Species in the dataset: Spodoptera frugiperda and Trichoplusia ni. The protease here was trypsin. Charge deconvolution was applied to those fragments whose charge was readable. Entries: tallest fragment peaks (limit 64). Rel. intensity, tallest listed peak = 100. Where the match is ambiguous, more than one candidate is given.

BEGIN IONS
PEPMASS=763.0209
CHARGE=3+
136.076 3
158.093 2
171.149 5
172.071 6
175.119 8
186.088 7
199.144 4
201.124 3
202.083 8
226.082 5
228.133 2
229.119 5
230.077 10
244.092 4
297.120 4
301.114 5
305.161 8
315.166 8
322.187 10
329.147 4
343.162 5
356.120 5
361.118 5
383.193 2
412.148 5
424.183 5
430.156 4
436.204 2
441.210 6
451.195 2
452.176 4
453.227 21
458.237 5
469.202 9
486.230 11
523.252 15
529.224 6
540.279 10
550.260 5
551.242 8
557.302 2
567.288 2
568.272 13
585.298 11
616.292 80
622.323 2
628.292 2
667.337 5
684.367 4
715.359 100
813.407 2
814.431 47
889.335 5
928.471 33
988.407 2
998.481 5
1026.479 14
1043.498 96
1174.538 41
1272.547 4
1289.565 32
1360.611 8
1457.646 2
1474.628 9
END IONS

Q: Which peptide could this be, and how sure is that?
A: GNSNLVVENADMN[Deamidated]NVVYMFR - 0.98

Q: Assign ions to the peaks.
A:
ion	m/z
y5	715.36
y8	1043.50
y4	616.29
y6	814.43
y9	1174.54
y7	928.47
y10	1289.57
y3	453.23
y8-NH3	1026.48
b6-NH3	568.27
b5	486.23
b6	585.30
int N[Deamidated]N	230.08
y2	322.19
b5-NH3	469.20
y2-NH3	305.16
int NS	202.08
y1	175.12
y11	1360.61
int SNL	315.17
int NA	186.09
b2	172.07
b4-NH3	356.12
int VEN	343.16
int EN-H2O	226.08
b7-NH3	667.34
int VE	229.12
a5	458.24
int VV-CO	171.15
int NAD	301.11
b10	998.48
int MN[Deamidated]N	361.12
int N[Deamidated]NV	329.15
y10-NH3	1272.55
b7	684.37
int VV	199.14
int ENAD	430.16
int EN	244.09
int VE-CO	201.12
immonium Y	136.08
a6	557.30
y1-NH3	158.09
b8	813.41
b6-H2O	567.29
y3-NH3	436.20
int NL	228.13

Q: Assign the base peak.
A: The peak at m/z 715.359 comes from y5, that is, the last 5 residues (VYMFR), charge 1+.

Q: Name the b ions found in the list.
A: b2, b5, b6, b7, b8 and b10.

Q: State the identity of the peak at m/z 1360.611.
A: Identity of m/z 1360.611: y11 - the last 11 residues (ADMNNVVYMFR), charge 1+.